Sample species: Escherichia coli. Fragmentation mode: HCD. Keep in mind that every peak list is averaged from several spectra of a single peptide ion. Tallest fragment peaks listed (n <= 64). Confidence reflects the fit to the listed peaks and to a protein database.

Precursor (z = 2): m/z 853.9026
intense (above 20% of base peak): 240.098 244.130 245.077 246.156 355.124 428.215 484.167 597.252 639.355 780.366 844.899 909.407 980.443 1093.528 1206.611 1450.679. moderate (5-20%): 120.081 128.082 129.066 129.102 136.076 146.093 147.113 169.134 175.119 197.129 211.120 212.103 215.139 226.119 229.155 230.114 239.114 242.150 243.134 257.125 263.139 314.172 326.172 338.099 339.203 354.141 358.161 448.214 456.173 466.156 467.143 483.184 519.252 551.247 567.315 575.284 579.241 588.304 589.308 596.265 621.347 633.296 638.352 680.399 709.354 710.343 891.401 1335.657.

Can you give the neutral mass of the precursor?
1705.791 Da, from (m/z − 1.00728) × 2.

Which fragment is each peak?
| m/z | ion |
|---|---|
| 980.443 | y9 |
| 1093.528 | y10 |
| 246.156 | y2 |
| 844.899 | p-H2O^2 |
| 484.167 | b4-NH3 |
| 909.407 | y8 |
| 245.077 | internal DE |
| 780.366 | y7 |
| 355.124 | b3-NH3 |
| 597.252 | b5-NH3 |
| 1450.679 | y13 |
| 1206.611 | y11 |
| 240.098 | b2-NH3 |
| 358.161 | internal DEL |
| 483.184 | b4-H2O |
| 633.296 | y6 |
| 175.119 | y1 |
| 239.114 | b2-H2O |
| 596.265 | b5-H2O |
| 354.141 | b3-H2O |
| 257.125 | b2 |
| 710.343 | b6-NH3 |
| 1335.657 | y12 |
| 519.252 | y5 |
| 120.081 | immonium F |
| 448.214 | y4 |
| 215.139 | internal EL-CO |
| 314.172 | internal LAE |
| 709.354 | b6-H2O |
| 891.401 | y8-H2O |
| 243.134 | internal EL |

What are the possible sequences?
QQDELLAEFNASDAR - 0.99